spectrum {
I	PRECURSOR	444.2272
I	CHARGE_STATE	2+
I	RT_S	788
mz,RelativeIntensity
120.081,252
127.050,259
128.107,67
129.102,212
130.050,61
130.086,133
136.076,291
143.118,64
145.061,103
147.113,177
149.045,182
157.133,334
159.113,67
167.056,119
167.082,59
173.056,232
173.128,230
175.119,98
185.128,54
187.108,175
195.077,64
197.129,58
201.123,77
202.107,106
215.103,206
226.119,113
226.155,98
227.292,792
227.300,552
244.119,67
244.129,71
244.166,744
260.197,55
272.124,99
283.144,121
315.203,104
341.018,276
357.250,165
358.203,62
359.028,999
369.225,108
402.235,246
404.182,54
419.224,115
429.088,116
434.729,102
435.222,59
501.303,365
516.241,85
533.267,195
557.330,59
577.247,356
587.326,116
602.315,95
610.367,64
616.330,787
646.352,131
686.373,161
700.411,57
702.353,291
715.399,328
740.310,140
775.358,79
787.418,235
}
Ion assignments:
147.113 → y1 +K
244.166 → y2 +P
315.203 → y3 +A
402.235 → y4 +S
501.303 → y5 +V
616.330 → y6 +D
715.399 → y7 +V
358.203 → y7²⁺
173.056 → b2 +GD
272.124 → b3 +V
129.102 → y1-H2O
130.086 → y1-NH3
226.155 → y2-H2O
145.061 → a2
244.129 → a3
435.222 → p-H2O²⁺
Leading candidate: GDVDVSAPK
Confidence: 98%
Theoretical neutral mass: 886.4396 Da; Matched intensity: 31%; Backbone bonds with an ion: 7 of 8; Organism: Homo sapiens; Stretches of unproven order: G1-D2

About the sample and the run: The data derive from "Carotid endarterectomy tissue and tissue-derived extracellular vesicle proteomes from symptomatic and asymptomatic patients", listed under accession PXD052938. The sample originates from Homo sapiens. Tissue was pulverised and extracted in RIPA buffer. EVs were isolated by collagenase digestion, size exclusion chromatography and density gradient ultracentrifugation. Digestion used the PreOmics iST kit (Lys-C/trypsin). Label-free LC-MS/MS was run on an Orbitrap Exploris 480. Enzyme used for proteolysis: trypsin. Measured on Orbitrap Exploris 480 (HCD).